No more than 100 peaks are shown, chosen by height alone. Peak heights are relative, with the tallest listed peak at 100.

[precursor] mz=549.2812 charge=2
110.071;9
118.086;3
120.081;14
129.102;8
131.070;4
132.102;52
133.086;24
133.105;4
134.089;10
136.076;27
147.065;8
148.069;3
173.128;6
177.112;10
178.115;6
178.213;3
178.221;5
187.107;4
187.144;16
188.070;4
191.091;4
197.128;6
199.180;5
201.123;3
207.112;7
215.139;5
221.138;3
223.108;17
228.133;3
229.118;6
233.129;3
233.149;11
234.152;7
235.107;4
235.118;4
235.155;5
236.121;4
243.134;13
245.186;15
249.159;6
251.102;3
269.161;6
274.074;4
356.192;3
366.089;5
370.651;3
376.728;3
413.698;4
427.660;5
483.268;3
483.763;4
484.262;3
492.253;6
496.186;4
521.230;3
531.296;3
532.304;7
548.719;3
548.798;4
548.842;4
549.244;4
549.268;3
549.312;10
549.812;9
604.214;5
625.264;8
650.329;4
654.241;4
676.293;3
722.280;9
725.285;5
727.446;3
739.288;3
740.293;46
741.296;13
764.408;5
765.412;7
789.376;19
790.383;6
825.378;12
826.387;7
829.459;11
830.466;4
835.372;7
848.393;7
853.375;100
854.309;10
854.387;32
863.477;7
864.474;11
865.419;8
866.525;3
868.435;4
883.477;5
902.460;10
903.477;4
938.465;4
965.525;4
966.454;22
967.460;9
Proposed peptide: KAM[Oxidation]DYDLLL
Estimated probability: 0.98
Alternative assignments: none
Mods: oxidation on M3
Theoretical neutral mass: 1096.5474 Da
Share of listed intensity explained: 43%
Protein's organism: Homo sapiens
Order not fixed by the main ion series: K1-Y5
Identified fragments: 132.102 [y1 +L], 245.186 [y2 +L], 625.264 [b5], 740.293 [b6 +D], 370.651 [b6²⁺], 853.375 [b7 +L], 966.454 [b8 +L], 676.293 [b6-CH4SO], 722.280 [b6-H2O], 789.376 [b7-CH4SO], 835.372 [b7-H2O], 902.460 [b8-CH4SO], 825.378 [a7], 938.465 [a8], 136.076 [immonium Y], 133.105 [y1 isotope], 741.296 [b6 isotope], 790.383 [b7-CH4SO isotope], 826.387 [a7 isotope], 967.460 [b8 isotope]

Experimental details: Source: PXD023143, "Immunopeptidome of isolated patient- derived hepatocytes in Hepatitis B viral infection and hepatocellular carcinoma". The biological source of the sample is Homo sapiens. Sample details: extract: HLA-I bound peptides (immunoprecipitation). Data were acquired on peptides that had not been treated with a protease. Spectra from Orbitrap Fusion Lumos, fragmentation method HCD.